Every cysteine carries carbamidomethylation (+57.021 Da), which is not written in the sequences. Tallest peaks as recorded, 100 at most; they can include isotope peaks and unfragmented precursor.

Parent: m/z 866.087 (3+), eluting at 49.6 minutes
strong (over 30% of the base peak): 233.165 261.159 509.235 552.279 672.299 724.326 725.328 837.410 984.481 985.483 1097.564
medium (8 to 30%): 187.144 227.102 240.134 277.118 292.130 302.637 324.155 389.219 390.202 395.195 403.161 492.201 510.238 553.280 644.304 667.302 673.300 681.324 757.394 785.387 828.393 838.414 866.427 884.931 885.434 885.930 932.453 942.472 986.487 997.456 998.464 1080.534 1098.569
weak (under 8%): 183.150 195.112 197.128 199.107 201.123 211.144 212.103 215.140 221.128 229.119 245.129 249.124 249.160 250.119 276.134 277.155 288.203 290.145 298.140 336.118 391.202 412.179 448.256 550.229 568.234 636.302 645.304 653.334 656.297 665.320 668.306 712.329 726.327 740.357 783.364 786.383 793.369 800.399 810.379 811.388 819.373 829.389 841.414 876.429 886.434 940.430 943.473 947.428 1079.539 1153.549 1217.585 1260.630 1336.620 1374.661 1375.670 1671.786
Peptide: LFEYGAFPPEANYLFLGDYVDR (confident)
Modified residues: none
Formula: C125H170N26O35
Calculated monoisotopic mass: 2595.2322 Da
Explained intensity: 73%
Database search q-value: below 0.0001
Protein match: Serine/threonine-protein phosphatase (EmuJ_000779500, A0A068YD17)
Residues: 75-96
Species: Echinococcus multilocularis
Annotation:
ion	m/z
y3++	195.112
internal PE-CO	199.107
internal PE	227.102
a2+	233.165
internal FP	245.129
internal FE-CO	249.124
internal YL-CO	249.160
b2+	261.159
internal GAF	276.134
internal FE	277.118
internal YL	277.155
y2+	290.145
internal YGA	292.130
internal PEA	298.140
internal PPE	324.155
internal GDY	336.118
y3+	389.219
b3+	390.202
b3+ 13C	391.202
internal PPEA	395.195
internal PPEAN	509.235
internal PPEAN 13C	510.238
y4+	552.279
y4+ 13C	553.280
a6+	653.334
y5+	667.302
y5+ 13C	668.306
internal PPEANY	672.299
internal PPEANY 13C	673.300
b6+	681.324
y6+	724.326
y6+ 13C	725.328
y6+ 13C2	726.327
a7+	800.399
b7-H2O+	810.379
b7-H2O+ 13C	811.388
b7+	828.393
y7+	837.410
y7+ 13C	838.414
y15++	884.931
y15++ 13C	885.434
y15++ 13C2	885.930
y15++ 13C3	886.434
y8+	984.481
y8+ 13C	985.483
y8+ 13C2	986.487
y9-H2O+	1079.539
y9-NH3+	1080.534
y9+	1097.564
y9+ 13C	1098.569
y10+	1260.630
b12+	1336.620
y11+	1374.661
y11+ 13C	1375.670
y14+	1671.786

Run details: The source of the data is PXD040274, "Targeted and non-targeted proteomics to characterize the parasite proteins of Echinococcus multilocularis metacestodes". The sample was prepared from Echinococcus multilocularis. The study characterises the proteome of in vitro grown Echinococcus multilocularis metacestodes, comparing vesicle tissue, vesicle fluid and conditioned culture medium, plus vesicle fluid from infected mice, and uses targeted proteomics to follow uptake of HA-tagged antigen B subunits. Conditions of this sample: material: metacestode vesicle tissue; method: nanoLC C18, Q Exactive, data-dependent label-free. enzyme=trypsin. MS2 fragmentation method: HCD.